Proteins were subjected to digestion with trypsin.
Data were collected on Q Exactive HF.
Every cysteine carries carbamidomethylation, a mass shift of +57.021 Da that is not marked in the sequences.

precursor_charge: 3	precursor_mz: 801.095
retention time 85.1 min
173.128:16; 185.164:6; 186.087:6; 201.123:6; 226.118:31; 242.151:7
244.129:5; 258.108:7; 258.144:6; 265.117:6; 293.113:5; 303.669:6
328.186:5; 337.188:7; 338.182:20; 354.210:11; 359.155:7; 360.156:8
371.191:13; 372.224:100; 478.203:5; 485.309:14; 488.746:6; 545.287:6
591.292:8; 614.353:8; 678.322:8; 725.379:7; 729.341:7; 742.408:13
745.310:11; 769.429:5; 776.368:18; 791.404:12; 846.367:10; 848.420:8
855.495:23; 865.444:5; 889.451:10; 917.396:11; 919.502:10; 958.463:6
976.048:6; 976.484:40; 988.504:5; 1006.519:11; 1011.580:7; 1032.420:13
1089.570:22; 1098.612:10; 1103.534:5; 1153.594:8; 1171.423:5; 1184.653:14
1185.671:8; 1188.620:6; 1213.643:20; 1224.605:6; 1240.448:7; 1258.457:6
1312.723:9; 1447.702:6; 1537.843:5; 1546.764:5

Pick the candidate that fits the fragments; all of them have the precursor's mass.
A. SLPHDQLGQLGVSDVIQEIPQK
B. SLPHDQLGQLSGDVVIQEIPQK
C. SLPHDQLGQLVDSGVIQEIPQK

Candidate C. b and y ions with a match: 16 for A, 16 for B and 18 for C.

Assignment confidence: very strong
Fragment assignments: 372.224 = y3+, 976.484 = b9+, 226.118 = int(PQ), 855.495 = y7+, 1089.570 = b10+, 1213.643 = y11+, 173.128 = a2+, 485.309 = y4+, 371.191 = int(IQE), 742.408 = y6+, 791.404 = b7+, 1006.519 = b19-H2O++, 1098.612 = y10+, 1312.723 = y12+, 848.420 = b8+, 678.322 = b6+, 614.353 = y5+, 591.292 = int(PHDQL), 725.379 = y6-NH3+, 1011.580 = y9+, 258.108 = int(QE), 359.155 = int(VDSG), 242.151 = int(QL), 258.144 = y2-NH3+, 1447.702 = b14+, 201.123 = b2+, 545.287 = b10++, 186.087 = int(GQ), 488.746 = b9++, 958.463 = b9-H2O+, 244.129 = int(SGV), 328.186 = int(LVD), 478.203 = int(PHDQ)